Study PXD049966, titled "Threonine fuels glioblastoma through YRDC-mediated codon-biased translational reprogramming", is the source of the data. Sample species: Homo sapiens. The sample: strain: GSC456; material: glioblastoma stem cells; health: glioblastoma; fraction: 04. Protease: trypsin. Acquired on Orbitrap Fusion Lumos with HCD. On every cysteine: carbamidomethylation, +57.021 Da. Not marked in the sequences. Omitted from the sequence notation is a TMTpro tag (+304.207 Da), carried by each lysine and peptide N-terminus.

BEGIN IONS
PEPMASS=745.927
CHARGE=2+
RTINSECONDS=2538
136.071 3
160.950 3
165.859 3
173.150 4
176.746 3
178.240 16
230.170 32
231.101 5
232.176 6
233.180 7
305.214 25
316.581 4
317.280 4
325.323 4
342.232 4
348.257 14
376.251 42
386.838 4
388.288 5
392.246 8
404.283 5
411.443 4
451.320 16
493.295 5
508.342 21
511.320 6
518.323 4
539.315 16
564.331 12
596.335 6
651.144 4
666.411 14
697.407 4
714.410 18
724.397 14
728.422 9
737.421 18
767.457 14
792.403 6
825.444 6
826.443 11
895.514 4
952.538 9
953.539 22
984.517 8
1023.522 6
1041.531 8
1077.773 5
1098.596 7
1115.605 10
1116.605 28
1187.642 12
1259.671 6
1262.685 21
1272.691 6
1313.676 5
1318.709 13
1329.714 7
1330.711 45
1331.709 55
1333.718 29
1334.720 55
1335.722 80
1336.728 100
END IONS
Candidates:
1. AYGQTGTGK	99%
Molecular formula: C53[13C]14H109N13[15N]4O20
Monoisotopic mass: 1489.8386 Da
Cleavages seen: 7 of 8
Neutral mass: 1489.839 Da
Peptide ends: one end was not made by the enzyme
Order taken from the database: G6-T7
Ion assignments:
ion	m/z
intact tag	305.214
a_1	348.257
b_1	376.251
y_1	451.320
y_2	508.342
a_2	511.320
b_2	539.315
b_3	596.335
y_4	666.411
b_4	724.397
precursor-NH3²⁺	737.421
y_5	767.457
b_5	825.444
y_6	895.514
y_7	952.538
y_8	1115.605